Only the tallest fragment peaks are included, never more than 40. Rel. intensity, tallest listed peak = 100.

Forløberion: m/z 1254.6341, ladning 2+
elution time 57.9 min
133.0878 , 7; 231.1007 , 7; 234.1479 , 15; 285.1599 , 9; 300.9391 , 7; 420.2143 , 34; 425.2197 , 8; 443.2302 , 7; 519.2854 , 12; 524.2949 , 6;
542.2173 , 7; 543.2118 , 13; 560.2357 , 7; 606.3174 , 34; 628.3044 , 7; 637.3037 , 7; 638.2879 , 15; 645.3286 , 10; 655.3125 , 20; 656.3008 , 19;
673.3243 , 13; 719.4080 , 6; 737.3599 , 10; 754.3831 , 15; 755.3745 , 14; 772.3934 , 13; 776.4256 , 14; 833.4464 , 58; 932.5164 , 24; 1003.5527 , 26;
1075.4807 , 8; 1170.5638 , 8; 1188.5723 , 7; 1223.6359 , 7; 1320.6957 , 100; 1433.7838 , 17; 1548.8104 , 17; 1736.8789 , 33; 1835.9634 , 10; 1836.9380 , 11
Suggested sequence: TESANGLVGMDLPGYAVGGLSVGESK (0.99)
Modified residues: none
Precursor mass error: +12.9 ppm
Bonds covered: 17 of 25
Observed mass: 2507.254 Da
Assigned peaks: 234.1479 -> y2 +SK, 420.2143 -> y4 +GE, 519.2854 -> y5 +V, 606.3174 -> y6 +S, 719.4080 -> y7 +L, 776.4256 -> y8 +G, 833.4464 -> y9 +G, 932.5164 -> y10 +V, 1003.5527 -> y11 +A, 1223.6359 -> y13 +GY, 1320.6957 -> y14 +P, 1433.7838 -> y15 +L, 1548.8104 -> y16 +D, 1736.8789 -> y18 +GM, 231.1007 -> b2 +TE, 560.2357 -> b6, 673.3243 -> b7 +L, 772.3934 -> b8 +V, 1075.4807 -> b11 +GMD, 1188.5723 -> b12 +L, 543.2118 -> b6-NH3, 655.3125 -> b7-H2O, 656.3008 -> b7-NH3, 754.3831 -> b8-H2O, 1170.5638 -> b12-H2O, 645.3286 -> a7, 285.1599 -> int(NGL)

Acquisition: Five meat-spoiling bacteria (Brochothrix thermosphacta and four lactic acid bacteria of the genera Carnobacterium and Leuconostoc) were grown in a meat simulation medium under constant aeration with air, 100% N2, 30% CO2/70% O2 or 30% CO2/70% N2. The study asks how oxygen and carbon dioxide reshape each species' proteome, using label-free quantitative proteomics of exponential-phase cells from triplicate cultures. Conditions of this sample: material: bacterial cells; medium: meat simulation medium; time: exponential growth phase. Proteolysis was carried out with trypsin. The instrument was Q Exactive HF-X, and the fragmentation method was HCD.